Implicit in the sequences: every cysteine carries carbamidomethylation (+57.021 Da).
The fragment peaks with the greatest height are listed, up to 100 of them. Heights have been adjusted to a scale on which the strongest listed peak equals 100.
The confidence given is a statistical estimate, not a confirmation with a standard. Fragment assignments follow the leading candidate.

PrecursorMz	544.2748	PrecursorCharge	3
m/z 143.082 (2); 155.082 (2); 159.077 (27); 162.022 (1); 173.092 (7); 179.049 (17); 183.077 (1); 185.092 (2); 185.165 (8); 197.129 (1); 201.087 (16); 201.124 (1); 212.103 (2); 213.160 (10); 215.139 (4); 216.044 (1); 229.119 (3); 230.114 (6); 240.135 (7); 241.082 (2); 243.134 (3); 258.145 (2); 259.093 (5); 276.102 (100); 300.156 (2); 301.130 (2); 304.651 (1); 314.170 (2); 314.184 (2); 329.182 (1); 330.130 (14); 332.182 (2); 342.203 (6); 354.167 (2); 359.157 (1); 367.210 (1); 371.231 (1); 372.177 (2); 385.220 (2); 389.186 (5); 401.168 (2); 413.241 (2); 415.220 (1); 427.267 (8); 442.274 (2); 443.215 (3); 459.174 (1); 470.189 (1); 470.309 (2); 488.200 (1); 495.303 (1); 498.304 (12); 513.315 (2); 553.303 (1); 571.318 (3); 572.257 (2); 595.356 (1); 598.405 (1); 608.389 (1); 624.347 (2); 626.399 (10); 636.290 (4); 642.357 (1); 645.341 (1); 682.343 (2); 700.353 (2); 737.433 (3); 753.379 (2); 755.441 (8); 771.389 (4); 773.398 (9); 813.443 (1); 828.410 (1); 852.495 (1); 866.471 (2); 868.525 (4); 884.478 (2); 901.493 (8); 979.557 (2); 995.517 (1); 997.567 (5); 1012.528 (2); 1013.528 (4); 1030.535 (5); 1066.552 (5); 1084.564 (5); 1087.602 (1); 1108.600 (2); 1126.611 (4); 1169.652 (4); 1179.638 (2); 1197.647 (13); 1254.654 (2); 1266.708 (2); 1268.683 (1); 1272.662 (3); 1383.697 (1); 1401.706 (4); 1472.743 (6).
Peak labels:
179.049 → y1
276.102 → y2
389.186 → y3
645.341 → y6
773.398 → y8
901.493 → y9
1030.535 → y10
1272.662 → y12
1401.706 → y13
1472.743 → y14
159.077 → b2
230.114 → b3
359.157 → b4
488.200 → b5
1012.528 → y10-H2O
1254.654 → y12-H2O
1383.697 → y13-H2O
212.103 → b3-H2O
470.189 → b5-H2O
143.082 → int. AA
173.092 → int. AE-CO
183.077 → int. AE-H2O
201.087 → int. AE
215.139 → int. EI-CO
240.135 → int. EK-H2O
241.082 → int. EE-H2O
243.134 → int. EI
258.145 → int. EK
259.093 → int. EE
314.184 → int. KAGG
329.182 → int. EKA
330.130 → int. AEE
354.167 → int. EEI-H2O
371.231 → int. IEK
372.177 → int. EEI
401.168 → int. AAEE
443.215 → int. AEEI
Ranking:
- SAAEEIEKAGGKALPC (very high, 99%)
Molecular formula: C68H115N19O25S | Share of listed intensity explained: 59% | Bonds covered: 11 of 15 | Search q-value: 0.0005 | Taxon: Caenorhabditis elegans | Neutral mass: 1629.803 Da | Stretches of unproven order: S1-A2, A9-G10, G11-A13

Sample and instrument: Organism(s): Caenorhabditis elegans. Proteins were cut into peptides with chymotrypsin.